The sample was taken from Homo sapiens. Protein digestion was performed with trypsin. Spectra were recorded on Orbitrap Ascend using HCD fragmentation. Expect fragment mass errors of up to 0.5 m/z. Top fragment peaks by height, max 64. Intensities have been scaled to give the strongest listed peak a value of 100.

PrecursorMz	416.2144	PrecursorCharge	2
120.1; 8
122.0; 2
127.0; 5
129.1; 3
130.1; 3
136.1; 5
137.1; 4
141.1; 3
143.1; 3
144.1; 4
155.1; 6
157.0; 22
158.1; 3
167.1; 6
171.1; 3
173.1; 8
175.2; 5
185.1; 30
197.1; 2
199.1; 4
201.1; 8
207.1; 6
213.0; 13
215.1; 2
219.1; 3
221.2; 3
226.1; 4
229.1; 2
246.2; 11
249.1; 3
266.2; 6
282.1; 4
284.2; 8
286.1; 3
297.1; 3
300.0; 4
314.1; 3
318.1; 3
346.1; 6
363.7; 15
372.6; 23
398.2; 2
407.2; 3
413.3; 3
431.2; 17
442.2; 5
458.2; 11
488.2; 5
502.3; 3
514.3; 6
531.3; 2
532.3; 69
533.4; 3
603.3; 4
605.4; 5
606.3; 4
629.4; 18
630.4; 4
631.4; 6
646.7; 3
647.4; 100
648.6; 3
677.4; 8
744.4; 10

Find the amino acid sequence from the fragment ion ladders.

The precursor sits at m/z 416.2144 with charge 2+, so the neutral mass is 830.414 Da.

y series, read from the C-terminus, beginning at water plus a proton (19.018):
y2 284.2: +265.2 = possibly H + K/Q (order not shown)
y3 431.2: +147.0 = F
y4 532.3: +101.1 = T
y5 647.4: +115.1 = D
y6 744.4: +97.0 = P
Interval from the last y ion to the full peptide (MH+): 87.0 = S

Reading, N- to C-terminus: SPDTF<gap 265.2> (unresolved stretches are given as masses).

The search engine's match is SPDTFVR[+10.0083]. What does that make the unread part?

265.2 Da is VR[+10.0083], whose residues add up to 265.178.
The peptide's calculated mass is 830.416 Da.

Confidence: secure
Identified fragments:
120.1 → imm F
157.0 → a2
185.1 → y1 or b2
266.2 → y2-H2O
282.1 → b3-H2O
284.2 → y2
363.7 → y6-H2O++
372.6 → y6++
413.3 → y3-H2O
431.2 → y3
514.3 → y4-H2O
532.3 → y4
533.4 → y4 isotope
629.4 → y5-H2O or b6-H2O
647.4 → y5
744.4 → y6